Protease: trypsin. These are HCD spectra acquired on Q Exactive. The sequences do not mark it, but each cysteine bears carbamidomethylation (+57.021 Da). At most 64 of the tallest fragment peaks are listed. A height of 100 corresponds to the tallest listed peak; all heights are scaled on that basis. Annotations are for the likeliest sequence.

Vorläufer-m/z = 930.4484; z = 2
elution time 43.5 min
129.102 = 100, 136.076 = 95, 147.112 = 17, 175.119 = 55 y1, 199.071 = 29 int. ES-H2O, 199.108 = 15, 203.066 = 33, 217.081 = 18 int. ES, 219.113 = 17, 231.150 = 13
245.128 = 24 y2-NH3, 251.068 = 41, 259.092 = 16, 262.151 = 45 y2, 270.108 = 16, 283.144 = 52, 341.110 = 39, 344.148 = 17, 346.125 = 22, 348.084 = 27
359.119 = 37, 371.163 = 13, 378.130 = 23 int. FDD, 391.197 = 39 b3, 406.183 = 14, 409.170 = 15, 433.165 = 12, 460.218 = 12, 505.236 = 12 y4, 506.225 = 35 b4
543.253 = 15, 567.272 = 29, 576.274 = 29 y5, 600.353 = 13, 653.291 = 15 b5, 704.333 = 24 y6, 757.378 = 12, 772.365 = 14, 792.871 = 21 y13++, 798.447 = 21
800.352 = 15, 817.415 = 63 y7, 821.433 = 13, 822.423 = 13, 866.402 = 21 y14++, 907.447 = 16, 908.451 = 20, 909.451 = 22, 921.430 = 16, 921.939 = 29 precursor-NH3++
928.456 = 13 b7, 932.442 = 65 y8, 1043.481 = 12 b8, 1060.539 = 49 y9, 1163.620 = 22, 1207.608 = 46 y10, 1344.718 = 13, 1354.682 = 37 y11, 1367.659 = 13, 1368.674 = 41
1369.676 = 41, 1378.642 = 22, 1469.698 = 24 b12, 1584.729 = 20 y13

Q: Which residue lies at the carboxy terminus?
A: R (arginine).

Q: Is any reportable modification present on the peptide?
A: No modifications to list.

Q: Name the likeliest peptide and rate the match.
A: KFDDFFKDLQANESR
Match probability: 99%

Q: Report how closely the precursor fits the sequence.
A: The mass error is -1.5 ppm, as the calculated m/z is 930.4498.

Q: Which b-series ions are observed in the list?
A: b3, b4, b5, b7, b8 and b12.

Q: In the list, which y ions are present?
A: y1, y2, y4, y5, y6, y7, y8, y9, y10, y11, y13 and y14.